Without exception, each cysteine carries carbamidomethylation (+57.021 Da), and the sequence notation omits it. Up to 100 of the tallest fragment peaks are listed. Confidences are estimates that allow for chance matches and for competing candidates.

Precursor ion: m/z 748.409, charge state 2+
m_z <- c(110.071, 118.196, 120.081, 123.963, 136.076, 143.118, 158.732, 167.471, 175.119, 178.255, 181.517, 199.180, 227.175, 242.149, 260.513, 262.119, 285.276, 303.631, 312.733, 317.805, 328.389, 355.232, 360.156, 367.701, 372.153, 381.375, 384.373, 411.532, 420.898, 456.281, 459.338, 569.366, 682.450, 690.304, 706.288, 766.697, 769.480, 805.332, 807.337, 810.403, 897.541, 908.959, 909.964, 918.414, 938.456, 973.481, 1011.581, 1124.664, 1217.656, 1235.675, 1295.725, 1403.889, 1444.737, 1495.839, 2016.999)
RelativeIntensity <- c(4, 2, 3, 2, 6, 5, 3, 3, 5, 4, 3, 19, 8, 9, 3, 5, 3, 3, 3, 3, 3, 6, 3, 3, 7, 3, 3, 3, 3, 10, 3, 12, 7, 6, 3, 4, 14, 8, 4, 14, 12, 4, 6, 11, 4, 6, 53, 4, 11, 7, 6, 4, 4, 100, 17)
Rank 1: EAGNINQSLLTLGR(+10.01)
Probability correct: 99%
Other possibilities: none close
Modified residues: a heavy SILAC label on R14 | Monoisotopic mass: 1494.8030 Da | Share of listed intensity explained: 30% | Cleavages seen: 10 of 13 | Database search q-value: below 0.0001 | Neutral mass: 1494.803 Da | Order not fixed by the main ion series: E1-A2, G3-N4, G13-R14
Ions assigned: 242.15 -> y2, 355.23 -> y3, 456.28 -> y4, 569.37 -> y5, 682.45 -> y6, 769.48 -> y7, 897.54 -> y8, 1011.58 -> y9, 1124.66 -> y10, 1295.73 -> y12, 372.15 -> b4

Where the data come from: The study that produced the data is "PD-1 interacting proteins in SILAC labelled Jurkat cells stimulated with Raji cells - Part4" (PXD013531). The sample analysed here came from Homo sapiens. Recorded for this sample: strain: Jurkat T cells with heavy-labelled Raji B cells; material: PD-1-OST affinity-purified complexes from cell lysate; extract: Strep-Tactin affinity purification. Enzyme: trypsin. Instrument used: Orbitrap Fusion Lumos. Multiply charged fragments may be listed at their singly charged m/z, since the data were charge-deconvoluted.